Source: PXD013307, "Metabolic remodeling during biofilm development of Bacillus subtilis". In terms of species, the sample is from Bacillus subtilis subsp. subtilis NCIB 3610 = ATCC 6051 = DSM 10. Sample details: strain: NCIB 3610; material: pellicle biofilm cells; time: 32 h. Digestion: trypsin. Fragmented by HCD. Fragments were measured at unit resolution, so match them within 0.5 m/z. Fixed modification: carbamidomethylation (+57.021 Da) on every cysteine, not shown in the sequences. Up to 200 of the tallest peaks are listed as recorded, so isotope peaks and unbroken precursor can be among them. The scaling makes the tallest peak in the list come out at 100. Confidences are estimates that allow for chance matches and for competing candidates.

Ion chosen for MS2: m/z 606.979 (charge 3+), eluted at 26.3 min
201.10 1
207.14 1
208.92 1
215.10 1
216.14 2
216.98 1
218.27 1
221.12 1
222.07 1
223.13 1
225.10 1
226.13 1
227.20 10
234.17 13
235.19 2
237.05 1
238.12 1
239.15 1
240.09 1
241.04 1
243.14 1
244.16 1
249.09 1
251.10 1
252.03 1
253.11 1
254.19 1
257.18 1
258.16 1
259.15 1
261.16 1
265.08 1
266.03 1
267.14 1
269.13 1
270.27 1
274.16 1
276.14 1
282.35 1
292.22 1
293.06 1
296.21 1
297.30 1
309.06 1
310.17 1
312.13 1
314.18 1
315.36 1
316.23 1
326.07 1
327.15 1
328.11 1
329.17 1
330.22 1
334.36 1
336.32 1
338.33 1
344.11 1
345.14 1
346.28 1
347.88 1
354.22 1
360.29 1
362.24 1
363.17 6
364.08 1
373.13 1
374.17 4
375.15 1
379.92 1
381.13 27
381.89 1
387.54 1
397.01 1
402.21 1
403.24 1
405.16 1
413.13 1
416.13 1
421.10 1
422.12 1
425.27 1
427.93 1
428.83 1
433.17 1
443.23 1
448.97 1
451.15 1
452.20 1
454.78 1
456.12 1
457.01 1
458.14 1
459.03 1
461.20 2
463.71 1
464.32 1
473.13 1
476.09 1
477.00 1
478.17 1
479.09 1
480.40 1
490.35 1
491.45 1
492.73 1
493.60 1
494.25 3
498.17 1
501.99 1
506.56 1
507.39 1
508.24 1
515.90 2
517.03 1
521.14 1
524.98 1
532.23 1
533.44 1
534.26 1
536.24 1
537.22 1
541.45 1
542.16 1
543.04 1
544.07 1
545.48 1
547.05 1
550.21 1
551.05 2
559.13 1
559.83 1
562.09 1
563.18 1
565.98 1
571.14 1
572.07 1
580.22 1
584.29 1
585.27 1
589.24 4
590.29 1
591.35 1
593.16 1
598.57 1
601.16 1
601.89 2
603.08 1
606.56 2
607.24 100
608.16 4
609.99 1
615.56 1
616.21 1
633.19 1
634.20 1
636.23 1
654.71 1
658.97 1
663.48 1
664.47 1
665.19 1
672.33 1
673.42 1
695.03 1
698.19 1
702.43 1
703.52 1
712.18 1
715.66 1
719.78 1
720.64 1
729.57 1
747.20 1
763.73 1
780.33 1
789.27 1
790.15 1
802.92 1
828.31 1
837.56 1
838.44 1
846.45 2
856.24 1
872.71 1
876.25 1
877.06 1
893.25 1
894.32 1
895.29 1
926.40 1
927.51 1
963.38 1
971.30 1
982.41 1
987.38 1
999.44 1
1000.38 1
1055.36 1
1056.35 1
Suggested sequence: KSEQQYEHSILISEK
Certainty: 99%
Alternative assignments: none found
Calculated mass: 1817.9159 Da; Share of listed intensity explained: 8%; Bond coverage: 9 of 14; Observed mass: 1817.915 Da; Residues the ladder does not order: K1-S2, E3-Q4, Q5-E7, E14-K15
Matched peaks: b2 216.14 | y2 276.14 | y3 363.17 | y3 iso1 364.08 | y8^2 463.71 | b4 473.13 | y4 476.09 | y4 iso1 477.00 | y5 589.24 | y5 iso1 590.29 | y6 702.43 | y6 iso1 703.52 | y7 789.27 | y7 iso1 790.15 | b7 893.25 | y8 926.40